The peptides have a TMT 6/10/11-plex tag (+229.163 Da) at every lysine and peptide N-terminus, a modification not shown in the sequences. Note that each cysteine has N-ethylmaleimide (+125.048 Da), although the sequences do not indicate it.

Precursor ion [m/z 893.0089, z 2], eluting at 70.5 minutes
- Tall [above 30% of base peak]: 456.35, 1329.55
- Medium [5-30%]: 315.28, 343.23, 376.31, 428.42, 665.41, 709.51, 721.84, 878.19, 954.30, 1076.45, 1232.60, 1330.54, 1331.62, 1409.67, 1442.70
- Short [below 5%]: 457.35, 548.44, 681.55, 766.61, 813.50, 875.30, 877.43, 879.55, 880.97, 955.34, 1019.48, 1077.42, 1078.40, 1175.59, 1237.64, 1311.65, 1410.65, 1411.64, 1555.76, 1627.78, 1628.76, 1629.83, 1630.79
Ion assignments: a1 315.28, b1 343.23, y1 376.31, a2 428.42, b2 456.35, b2+i 457.35, y3 548.44, y11^2 665.41, a5 681.55, b5 709.51, y12^2 721.84, b6 766.61, y5 875.30, y7 1019.48, y8 1076.45, y8+i 1077.42, y9 1175.59, y10 1232.60, b10 1237.64, y11-H2O 1311.65, y11 1329.55, y11+i 1330.54, b12 1409.67, b12+i 1410.65, y12 1442.70
ID: LIPGVGGSCVGDK
Certainty: 99%
Molecular formula: C73[13C]8H135N17[15N]2O23S
Matched intensity: 83%
Protein: Kelch domain-containing protein 7A (Klhdc7a, A2APT9)
Organism: Mus musculus
Precursor neutral mass: 1784.003 Da
Order taken from the database: G7-S8, C9-V10, G11-D12

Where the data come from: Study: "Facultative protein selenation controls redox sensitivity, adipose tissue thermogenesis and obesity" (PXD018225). Derived from Mus musculus. Proteolytic enzyme: trypsin. Tandem mass spectra were obtained on LTQ Orbitrap Velos by means of CID fragmentation. Low-resolution MS/MS; allow 0.5 m/z on fragment masses.